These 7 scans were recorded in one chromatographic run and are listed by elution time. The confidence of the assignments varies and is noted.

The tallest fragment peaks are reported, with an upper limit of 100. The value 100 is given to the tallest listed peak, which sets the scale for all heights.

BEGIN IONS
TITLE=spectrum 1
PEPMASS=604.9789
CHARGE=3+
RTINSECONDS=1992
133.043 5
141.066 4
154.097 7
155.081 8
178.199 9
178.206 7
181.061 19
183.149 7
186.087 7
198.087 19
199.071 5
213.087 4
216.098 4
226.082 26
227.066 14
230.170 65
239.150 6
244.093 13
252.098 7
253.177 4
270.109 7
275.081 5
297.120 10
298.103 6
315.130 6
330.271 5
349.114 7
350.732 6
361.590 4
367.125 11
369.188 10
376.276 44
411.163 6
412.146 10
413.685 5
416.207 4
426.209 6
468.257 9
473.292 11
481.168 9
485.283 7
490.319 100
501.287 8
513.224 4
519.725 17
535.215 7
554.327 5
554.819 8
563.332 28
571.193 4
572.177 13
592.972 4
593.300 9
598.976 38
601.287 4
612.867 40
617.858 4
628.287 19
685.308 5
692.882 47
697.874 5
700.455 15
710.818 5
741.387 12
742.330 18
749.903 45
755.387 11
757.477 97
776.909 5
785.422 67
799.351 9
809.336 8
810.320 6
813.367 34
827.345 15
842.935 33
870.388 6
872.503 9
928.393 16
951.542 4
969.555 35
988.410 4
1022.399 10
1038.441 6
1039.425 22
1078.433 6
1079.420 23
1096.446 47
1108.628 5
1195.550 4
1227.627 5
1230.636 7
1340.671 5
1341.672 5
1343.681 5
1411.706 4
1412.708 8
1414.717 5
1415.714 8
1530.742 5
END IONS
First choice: no confident match
Measured neutral mass: 1811.915 Da

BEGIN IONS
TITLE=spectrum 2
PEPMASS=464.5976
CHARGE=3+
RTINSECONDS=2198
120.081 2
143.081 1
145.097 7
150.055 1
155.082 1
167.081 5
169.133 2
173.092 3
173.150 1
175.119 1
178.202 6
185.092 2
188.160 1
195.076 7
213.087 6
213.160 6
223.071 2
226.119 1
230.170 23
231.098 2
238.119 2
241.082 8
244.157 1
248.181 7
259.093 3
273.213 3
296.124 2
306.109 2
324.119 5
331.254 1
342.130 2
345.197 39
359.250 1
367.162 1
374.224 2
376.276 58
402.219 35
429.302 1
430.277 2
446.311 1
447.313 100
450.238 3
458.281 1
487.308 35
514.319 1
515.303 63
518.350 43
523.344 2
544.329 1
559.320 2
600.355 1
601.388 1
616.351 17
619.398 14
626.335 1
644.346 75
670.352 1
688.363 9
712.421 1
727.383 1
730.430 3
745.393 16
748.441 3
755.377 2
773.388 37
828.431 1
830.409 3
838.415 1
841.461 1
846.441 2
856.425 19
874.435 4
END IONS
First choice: (+229.16)-DIDAATEAK(+229.16), 55%; (+229.16)-DIDATAEAK(+229.16), 5%
These differ by one swap of neighbours.
Measured neutral mass: 1390.771 Da
Matched peaks for the first candidate:
230.170: tag ion
345.197: b1
359.250: y1-NH3
376.276: y1
429.302: y2-H2O
447.313: y2
458.281: b2
616.351: a4
626.335: b4-H2O
644.346: b4
730.430: y5-H2O
748.441: y5

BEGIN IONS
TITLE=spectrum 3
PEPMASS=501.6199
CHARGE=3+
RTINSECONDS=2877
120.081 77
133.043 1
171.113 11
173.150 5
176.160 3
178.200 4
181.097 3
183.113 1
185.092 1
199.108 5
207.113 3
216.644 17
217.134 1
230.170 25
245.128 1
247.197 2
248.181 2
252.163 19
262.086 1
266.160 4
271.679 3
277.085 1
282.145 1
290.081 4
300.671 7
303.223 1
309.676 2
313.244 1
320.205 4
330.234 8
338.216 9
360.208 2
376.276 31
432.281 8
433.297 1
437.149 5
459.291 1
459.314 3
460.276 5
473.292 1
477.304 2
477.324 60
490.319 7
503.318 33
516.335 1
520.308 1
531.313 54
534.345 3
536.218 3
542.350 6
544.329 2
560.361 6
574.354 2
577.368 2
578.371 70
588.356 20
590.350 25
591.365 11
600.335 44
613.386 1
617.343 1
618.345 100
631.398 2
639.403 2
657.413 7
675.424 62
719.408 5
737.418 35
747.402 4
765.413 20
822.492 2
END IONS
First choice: none found
Measured neutral mass: 1501.838 Da

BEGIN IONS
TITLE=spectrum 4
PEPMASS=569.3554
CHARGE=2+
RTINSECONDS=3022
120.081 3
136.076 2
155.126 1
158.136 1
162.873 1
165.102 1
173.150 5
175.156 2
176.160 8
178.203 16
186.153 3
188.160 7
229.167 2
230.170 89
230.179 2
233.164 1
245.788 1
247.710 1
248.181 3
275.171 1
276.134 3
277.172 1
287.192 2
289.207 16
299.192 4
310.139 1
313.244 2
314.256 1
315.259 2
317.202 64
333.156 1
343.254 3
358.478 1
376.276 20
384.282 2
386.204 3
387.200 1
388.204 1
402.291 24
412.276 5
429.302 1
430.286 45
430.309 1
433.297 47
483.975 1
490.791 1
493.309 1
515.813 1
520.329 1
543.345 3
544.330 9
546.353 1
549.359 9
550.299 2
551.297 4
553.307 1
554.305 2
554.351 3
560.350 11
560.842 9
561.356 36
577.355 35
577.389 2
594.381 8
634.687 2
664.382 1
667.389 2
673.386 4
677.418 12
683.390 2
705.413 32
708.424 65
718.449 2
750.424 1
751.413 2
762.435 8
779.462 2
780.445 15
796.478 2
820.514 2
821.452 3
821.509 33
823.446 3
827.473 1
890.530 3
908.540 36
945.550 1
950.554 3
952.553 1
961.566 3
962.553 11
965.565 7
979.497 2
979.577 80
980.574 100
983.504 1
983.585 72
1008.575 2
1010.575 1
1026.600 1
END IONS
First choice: unidentified
Measured neutral mass: 1136.696 Da

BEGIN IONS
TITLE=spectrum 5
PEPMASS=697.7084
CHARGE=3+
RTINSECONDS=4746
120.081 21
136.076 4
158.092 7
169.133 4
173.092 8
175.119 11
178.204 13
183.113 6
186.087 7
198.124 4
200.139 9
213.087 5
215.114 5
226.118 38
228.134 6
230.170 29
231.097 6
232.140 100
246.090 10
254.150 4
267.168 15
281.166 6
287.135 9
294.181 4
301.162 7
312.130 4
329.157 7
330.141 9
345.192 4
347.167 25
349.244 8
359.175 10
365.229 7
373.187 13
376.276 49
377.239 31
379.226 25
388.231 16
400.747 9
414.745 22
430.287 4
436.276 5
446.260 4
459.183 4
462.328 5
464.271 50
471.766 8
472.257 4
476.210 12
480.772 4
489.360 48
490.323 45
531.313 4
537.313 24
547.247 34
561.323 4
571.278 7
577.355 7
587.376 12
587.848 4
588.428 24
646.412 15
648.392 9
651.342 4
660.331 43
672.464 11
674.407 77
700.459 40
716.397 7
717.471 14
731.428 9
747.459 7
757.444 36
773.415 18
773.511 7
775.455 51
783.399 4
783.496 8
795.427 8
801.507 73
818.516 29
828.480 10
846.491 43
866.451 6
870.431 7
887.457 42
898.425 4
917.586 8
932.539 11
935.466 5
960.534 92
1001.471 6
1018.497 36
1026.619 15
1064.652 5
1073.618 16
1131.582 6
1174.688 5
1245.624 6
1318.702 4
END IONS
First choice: (+229.16)-FSPLTANLMNLLAENGR selected as M+1, 90%
Modifications: a TMT 6/10/11-plex tag on the N-terminus; Theoretical neutral mass: 2089.1193 Da; Bond coverage: 11 of 16; Measured neutral mass: 2090.103 Da (M+1 peak); Stretches of unproven order: M9-N10, L11-N15
Matched peaks:
120.081: immonium F
158.092: y1-NH3
175.119: y1
215.114: y2-NH3
230.170: tag ion
232.140: y2
287.135: TAN internal
329.157: y3-NH3
349.244: a1
359.175: NLM internal
377.239: b1
436.276: a2
446.260: b2-H2O
464.271: b2
472.257: LMNL internal
561.323: b3
646.412: a4
674.407: b4
747.459: a5
757.444: b5-H2O
775.455: b5
828.480: b6-H2O
846.491: b6
932.539: a7
960.534: b7
1073.618: b8
1318.702: b10

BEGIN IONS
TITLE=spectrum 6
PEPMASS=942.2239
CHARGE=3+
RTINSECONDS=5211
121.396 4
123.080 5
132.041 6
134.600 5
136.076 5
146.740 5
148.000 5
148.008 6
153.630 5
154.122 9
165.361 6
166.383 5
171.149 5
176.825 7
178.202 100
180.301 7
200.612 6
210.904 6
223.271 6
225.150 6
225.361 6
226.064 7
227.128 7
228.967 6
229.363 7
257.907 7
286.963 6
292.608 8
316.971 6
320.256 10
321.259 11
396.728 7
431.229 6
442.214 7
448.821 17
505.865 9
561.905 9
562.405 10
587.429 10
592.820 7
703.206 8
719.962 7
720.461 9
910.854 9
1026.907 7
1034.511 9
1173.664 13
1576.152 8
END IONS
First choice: no reliable match
Measured neutral mass: 2823.650 Da

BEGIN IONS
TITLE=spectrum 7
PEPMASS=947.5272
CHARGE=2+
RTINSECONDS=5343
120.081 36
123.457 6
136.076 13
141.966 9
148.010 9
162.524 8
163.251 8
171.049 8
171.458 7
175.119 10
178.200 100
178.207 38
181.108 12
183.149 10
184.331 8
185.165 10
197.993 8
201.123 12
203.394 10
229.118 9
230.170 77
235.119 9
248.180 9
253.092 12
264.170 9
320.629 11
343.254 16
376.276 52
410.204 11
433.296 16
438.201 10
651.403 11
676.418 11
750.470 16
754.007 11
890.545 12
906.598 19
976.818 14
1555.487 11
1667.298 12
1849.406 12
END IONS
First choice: unassigned
Measured neutral mass: 1893.040 Da

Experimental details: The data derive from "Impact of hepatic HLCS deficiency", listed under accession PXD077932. Organism of origin: Mus musculus. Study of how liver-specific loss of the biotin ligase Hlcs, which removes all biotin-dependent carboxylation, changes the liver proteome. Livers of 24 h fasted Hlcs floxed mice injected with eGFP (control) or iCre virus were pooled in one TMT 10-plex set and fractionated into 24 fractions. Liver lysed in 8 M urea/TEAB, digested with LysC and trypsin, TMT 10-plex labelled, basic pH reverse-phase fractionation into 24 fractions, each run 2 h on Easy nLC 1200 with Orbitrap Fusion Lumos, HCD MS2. Sample conditions: run type: fraction series; material: liver; genotype: Hlcs floxed; time: 24 h fasted; tmt mix: eGFP-injected control and iCre-injected Hlcs liver knockout; fraction: 12. Enzymatic digestion was performed using trypsin. Peptides were fragmented with HCD and the spectra were recorded on Orbitrap Fusion Lumos.